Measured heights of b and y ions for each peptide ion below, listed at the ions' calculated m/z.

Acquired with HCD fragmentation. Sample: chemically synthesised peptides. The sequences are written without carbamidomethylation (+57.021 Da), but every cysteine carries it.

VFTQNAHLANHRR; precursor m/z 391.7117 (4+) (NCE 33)
175.12	48	y1
247.14	3	b2
301.84	8	y7^3
325.52	3	y8^3
327.18	9	y5^2
383.73	26	y6^2
439.90	4	y11^3
452.25	39	y7^2
487.77	35	y8^2
544.79	100	y9^2
608.82	50	y10^2
653.36	6	y5
659.35	43	y11^2
766.44	6	y6

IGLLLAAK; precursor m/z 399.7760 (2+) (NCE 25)
147.11	3	y1
171.11	17	b2
218.15	5	y2
284.20	12	b3
289.19	10	y3
314.72	4	y6^2
397.28	4	b4
402.27	20	y4
515.36	26	y5
628.44	28	y6
685.46	100	y7

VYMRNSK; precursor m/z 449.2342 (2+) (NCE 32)
147.11	24	y1
234.14	6	y2
263.14	14	b2
318.17	5	y5^2
348.19	3	y3
399.70	39	y6^2
504.29	13	y4
550.28	4	b4
635.33	100	y5
664.32	7	b5
751.36	10	b6
798.39	88	y6

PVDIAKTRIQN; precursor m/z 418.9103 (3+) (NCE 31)
133.06	44	y1
197.13	34	b2
261.12	7	y2
312.16	86	b3
380.23	22	y6^2
415.75	29	y7^2
425.24	39	b4
441.26	14	b8^2
472.29	36	y8^2
496.28	14	b5
497.81	5	b9^2
529.80	88	y9^2
530.30	62	y4
561.84	12	b10^2
579.34	69	y10^2
631.35	100	y5
759.45	39	y6
830.48	37	y7
943.57	5	y8